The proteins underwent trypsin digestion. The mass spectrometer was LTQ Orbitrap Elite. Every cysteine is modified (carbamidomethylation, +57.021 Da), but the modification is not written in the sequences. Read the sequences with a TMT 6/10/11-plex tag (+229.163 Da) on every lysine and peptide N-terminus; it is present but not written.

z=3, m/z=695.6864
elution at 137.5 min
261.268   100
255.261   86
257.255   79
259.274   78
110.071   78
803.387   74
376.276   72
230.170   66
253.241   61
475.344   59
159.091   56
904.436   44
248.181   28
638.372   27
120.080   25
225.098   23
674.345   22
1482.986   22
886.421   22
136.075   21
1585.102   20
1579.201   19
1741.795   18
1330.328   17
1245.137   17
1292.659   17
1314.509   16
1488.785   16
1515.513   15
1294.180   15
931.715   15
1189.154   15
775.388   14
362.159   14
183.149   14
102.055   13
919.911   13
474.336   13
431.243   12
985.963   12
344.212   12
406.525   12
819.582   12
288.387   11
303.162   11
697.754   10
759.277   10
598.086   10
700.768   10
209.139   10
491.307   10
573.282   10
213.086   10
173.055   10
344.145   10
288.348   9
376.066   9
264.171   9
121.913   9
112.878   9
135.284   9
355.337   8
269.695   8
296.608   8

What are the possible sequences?
NSWGETWGDQGYVK (confidence 99%)

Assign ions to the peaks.
ion	m/z
imm(E)	102.055
imm(Y)	136.075
imm(W)	159.091
cleaved tag	230.170
b1	344.212
y1	376.276
b2	431.243
y2	475.344
b4	674.345
a5	775.388
b5	803.387
b6-H2O	886.421
b6	904.436